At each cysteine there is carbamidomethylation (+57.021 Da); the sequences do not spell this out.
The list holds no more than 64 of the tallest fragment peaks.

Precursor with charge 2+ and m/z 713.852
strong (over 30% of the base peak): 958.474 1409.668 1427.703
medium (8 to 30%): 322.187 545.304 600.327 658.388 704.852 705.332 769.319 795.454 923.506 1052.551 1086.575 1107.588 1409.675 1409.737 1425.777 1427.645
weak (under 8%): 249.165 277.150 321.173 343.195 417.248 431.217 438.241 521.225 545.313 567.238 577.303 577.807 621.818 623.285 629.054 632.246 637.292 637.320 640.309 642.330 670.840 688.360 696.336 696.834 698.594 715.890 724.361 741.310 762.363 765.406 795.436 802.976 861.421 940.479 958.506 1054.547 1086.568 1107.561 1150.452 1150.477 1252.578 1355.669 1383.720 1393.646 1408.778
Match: SGETEQHLQLER (near certain, 99%)
Modified residues: none | Monoisotopic mass: 1425.6848 Da | Residues the ladder does not order: S1-E3, L10-E11
Assignments:
| m/z | ion |
|---|---|
| 795.454 | y6 |
| 705.332 | precursor-NH3 2+ |
| 658.388 | y5 |
| 704.852 | precursor-H2O 2+ |
| 923.506 | y7 |
| 1052.551 | y8 |
| 769.319 | b7 |
| 545.304 | y4 |
| 577.807 | y9 2+ isotope |
| 417.248 | y3 |
| 577.303 | y9 2+ |
| 1252.578 | b11 |
| 632.246 | b6 |

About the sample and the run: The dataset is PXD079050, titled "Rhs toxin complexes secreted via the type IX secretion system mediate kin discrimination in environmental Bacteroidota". Species of origin: Chryseobacterium nematophagum. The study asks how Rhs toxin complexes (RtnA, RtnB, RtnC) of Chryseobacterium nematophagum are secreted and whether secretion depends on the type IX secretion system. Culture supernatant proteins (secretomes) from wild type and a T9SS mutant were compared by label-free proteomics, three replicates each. Sample conditions: material: culture supernatant (secreted proteins); time: overnight culture; extract: TCA precipitation. Digestion protease: trypsin. Data were collected on timsTOF HT.